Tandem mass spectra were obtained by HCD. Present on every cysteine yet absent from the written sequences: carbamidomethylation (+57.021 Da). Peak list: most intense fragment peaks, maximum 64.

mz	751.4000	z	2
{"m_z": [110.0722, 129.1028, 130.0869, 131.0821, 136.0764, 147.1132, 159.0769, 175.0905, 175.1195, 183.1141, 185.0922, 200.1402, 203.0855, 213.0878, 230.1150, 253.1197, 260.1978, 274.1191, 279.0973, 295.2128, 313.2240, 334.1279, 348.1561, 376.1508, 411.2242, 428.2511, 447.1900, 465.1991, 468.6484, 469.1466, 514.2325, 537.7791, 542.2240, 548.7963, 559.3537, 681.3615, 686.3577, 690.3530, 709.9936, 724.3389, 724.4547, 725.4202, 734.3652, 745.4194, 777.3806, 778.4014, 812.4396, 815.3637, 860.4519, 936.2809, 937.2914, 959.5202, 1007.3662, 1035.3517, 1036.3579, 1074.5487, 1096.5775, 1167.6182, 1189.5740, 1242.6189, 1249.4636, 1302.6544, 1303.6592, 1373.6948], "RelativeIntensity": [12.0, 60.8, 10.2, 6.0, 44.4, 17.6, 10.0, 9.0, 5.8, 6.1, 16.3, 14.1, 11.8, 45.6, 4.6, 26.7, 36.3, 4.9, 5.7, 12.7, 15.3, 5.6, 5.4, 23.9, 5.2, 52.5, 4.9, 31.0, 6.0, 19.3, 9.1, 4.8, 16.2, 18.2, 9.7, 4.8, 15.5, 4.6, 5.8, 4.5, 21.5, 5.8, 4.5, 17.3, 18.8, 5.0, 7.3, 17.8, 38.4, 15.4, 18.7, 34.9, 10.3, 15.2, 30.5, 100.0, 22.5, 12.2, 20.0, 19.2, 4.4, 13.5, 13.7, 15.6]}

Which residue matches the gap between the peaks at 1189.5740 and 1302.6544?
The match is leucine or isoleucine (L/I): gap 113.0804, residue mass 113.0841.

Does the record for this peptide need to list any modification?
Modifications to report: none.

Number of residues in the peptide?
The peptide has 13 residues.

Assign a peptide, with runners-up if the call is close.
#1 KAIDPSISWEDIK	almost certain, 99%

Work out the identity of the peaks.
{"129.1028": "y1-H2O", "130.0869": "y1-NH3", "147.1132": "y1", "183.1141": "b2-NH3", "200.1402": "b2", "260.1978": "y2", "295.2128": "b3-H2O", "313.2240": "b3", "411.2242": "b4-NH3", "428.2511": "b4", "537.7791": "y9++", "690.3530": "y5", "725.4202": "b7", "777.3806": "y6", "1074.5487": "y9", "1189.5740": "y10", "1302.6544": "y11", "1303.6592": "y11 isotope", "1373.6948": "y12"}